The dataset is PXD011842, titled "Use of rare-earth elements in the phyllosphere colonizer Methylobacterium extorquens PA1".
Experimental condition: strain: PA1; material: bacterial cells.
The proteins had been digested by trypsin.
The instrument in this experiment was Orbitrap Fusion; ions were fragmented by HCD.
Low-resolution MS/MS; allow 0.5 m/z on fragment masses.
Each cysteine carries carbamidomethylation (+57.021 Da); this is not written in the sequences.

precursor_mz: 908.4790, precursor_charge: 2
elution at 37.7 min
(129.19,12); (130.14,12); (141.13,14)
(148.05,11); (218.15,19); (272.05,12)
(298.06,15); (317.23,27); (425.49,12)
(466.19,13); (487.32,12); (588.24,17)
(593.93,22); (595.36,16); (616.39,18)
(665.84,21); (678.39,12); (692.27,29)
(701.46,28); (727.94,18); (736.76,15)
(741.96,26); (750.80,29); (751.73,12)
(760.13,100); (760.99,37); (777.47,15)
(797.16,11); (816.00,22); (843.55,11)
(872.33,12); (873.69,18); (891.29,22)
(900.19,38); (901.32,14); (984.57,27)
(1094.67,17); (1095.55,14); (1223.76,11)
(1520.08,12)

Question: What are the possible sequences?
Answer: {"APEPAQKTEFETAVVAK": "firm, 99%"}

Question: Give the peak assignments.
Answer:
129.19,y1-H2O+
141.13,a2+
218.15,y2+
298.06,b3+
317.23,y3+
466.19,b5+
487.32,y5+
588.24,y6+
760.13,y14++
1094.67,y10+
1095.55,y10+ 13C

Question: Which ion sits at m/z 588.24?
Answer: The peak at m/z 588.24 comes from y6+, that is, the last 6 residues (TAVVAK), charge 1+.

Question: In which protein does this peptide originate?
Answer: PQQ-dependent aldose sugar dehydrogenase (Asd), signal peptide (yliI, A0A1P8QND1), residues 73 to 89 (other genes whose proteins hold it: 2).